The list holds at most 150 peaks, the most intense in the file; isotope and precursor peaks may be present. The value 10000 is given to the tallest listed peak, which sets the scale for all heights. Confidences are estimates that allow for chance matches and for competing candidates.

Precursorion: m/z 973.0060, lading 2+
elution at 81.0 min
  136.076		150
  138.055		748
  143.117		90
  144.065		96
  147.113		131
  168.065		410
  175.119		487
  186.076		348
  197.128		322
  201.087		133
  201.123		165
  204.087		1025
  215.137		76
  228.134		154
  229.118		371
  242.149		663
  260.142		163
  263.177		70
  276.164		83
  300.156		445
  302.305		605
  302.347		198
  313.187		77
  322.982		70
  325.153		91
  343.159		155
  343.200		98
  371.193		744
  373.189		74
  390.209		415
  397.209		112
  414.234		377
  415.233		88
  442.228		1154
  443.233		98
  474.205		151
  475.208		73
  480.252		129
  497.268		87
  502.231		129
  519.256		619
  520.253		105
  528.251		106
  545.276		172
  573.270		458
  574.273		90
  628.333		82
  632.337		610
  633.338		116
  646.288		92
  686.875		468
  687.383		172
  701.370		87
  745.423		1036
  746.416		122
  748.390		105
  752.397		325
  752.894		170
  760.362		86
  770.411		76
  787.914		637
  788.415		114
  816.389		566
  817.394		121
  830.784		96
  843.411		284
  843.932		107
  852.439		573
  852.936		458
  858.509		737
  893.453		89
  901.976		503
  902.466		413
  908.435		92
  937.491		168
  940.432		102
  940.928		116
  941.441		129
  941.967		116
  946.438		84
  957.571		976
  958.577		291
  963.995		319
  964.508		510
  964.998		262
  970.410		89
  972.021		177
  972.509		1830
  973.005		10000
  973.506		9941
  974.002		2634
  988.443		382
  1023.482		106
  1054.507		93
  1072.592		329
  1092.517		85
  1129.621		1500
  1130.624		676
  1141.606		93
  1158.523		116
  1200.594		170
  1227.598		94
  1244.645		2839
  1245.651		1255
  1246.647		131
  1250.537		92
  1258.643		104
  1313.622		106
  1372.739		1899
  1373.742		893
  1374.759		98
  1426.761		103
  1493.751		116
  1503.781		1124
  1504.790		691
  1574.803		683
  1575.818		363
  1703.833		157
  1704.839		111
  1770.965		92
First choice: AAVAEMKDGDVILLENTR (99%)
Modifications: none
Error: -0.6 ppm
Share of listed intensity explained: 79%
Bond coverage: 17 of 17
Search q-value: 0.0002
Observed mass: 1943.997 Da
Order not fixed by the main ion series: none
Peak assignments:
- 175.119: y1 +R
- 276.164: y2 +T
- 390.209: y3 +N
- 519.256: y4 +E
- 632.337: y5 +L
- 745.423: y6 +L
- 858.509: y7 +I
- 957.571: y8 +V
- 1072.592: y9 +D
- 1129.621: y10 +G
- 1244.645: y11 +D
- 1372.739: y12 +K
- 686.875: y12(2+)
- 1503.781: y13 +M
- 752.397: y13(2+)
- 1703.833: y15 +AE
- 852.439: y15(2+)
- 901.976: y16(2+) +V
- 937.491: y17(2+) +A
- 242.149: b3 +AAV
- 313.187: b4 +A
- 442.228: b5 +E
- 573.270: b6 +M
- 701.370: b7 +K
- 816.389: b8 +D
- 988.443: b10 +GD
- 1200.594: b12 +VI
- 1426.761: b14 +LL
- 373.189: y3-NH3
- 502.231: y4-NH3
- 843.932: y15-NH3(2+)
- 893.453: y16-NH3(2+)
- 414.234: a5
- 545.276: a6
- 963.995: parent-H2O(2+)
- 964.508: parent-NH3(2+)
- 973.005: parent(2+)
- 201.087: int AE
- 260.142: int MK
- 300.156: int VAE
- 371.193: int AVAE
- 415.233: a5 isotope
- 443.233: b5 isotope
- 574.273: b6 isotope
- 633.338: y5 isotope
- 687.383: y12(2+) isotope
- 752.894: y13(2+) isotope
- 817.394: b8 isotope
- 852.936: y15(2+) isotope
- 958.577: y8 isotope
- 973.506: parent(2+) isotope
- 974.002: parent(2+) 2nd isotope
- 1130.624: y10 isotope
- 1245.651: y11 isotope
- 1246.647: y11 2nd isotope
- 1373.742: y12 isotope
- 1504.790: y13 isotope
- 1704.839: y15 isotope

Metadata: Proteins were proteolysed with trypsin.